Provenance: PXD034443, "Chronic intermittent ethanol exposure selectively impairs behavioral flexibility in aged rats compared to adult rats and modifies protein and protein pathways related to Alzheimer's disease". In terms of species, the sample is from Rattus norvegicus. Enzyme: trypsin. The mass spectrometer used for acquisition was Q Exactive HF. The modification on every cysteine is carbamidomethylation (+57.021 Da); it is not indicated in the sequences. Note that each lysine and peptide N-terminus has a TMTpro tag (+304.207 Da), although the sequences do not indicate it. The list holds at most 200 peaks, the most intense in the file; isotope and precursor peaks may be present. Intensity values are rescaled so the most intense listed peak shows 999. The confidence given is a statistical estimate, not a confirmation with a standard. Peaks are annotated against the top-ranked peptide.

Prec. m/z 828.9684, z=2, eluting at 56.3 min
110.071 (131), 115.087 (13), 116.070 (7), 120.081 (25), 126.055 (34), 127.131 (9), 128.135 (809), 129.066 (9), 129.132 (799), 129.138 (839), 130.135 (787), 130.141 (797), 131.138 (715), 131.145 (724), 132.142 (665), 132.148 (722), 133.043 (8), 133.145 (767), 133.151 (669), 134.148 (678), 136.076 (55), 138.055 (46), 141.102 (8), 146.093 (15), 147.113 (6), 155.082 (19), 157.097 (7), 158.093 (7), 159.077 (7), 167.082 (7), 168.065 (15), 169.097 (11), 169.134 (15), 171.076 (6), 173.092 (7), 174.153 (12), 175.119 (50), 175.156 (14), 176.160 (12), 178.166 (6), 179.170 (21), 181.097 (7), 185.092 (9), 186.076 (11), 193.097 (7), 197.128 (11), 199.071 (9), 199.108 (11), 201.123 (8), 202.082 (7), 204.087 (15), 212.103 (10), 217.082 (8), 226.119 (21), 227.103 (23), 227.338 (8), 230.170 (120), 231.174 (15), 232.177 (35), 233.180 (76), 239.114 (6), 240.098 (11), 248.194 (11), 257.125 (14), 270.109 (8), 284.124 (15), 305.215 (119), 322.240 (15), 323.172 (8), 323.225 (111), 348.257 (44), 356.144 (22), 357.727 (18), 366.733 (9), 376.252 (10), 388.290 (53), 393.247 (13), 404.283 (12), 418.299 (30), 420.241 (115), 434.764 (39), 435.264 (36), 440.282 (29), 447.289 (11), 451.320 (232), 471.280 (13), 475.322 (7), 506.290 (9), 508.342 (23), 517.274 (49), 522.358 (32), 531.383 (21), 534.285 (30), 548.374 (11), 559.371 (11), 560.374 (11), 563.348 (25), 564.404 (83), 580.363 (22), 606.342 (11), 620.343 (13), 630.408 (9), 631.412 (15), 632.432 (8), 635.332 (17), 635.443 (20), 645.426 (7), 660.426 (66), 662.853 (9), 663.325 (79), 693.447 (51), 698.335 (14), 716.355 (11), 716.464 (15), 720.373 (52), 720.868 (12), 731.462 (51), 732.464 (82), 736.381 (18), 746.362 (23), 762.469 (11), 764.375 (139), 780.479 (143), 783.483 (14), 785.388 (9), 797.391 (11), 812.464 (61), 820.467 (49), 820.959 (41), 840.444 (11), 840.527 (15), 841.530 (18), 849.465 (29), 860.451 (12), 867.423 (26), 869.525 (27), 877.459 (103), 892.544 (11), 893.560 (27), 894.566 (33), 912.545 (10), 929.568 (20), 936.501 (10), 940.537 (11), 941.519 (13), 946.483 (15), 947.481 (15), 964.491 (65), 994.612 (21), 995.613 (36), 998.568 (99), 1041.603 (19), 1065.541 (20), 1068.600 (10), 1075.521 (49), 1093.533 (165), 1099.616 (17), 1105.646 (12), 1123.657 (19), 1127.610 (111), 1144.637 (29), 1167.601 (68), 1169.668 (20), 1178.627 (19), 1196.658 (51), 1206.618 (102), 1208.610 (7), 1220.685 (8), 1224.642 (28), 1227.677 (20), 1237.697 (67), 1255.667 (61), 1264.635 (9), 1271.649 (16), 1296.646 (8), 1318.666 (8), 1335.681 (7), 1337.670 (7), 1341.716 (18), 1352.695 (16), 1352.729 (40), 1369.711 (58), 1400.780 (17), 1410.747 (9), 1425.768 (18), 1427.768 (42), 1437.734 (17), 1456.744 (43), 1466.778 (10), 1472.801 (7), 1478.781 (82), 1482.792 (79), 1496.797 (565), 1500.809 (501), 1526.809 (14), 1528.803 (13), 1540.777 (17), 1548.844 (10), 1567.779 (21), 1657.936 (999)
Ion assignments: 127.13: reporter; 128.14: reporter; 129.13: reporter; 129.14: reporter; 130.14: reporter; 130.14: reporter; 131.14: reporter; 131.15: reporter; 132.14: reporter; 132.15: reporter; 133.15: reporter; 133.15: reporter; 134.15: reporter; 305.22: intact tag; 420.24: b1; 447.29: y5^2; 451.32: y1; 506.29: a2; 534.29: b2; 564.40: y2; 635.33: a3; 663.33: b3; 693.45: y3; 736.38: a4; 746.36: b4-18; 762.47: y4-18; 764.38: b4; 780.48: y4; 849.47: a5; 877.46: b5; 893.56: y5; 936.50: a6; 946.48: b6-18; 947.48: b6-18 13C; 964.49: b6; 994.61: y6; 1065.54: a7; 1075.52: b7-18; 1093.53: b7; 1105.65: y7-18; 1123.66: y7; 1178.63: a8; 1206.62: b8; 1237.70: y8
First choice: DNETLSELK
Confidence: very strong
Also possible: none
Calculated monoisotopic mass: 1655.9227 Da | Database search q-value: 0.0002 | Precursor neutral mass: 1655.922 Da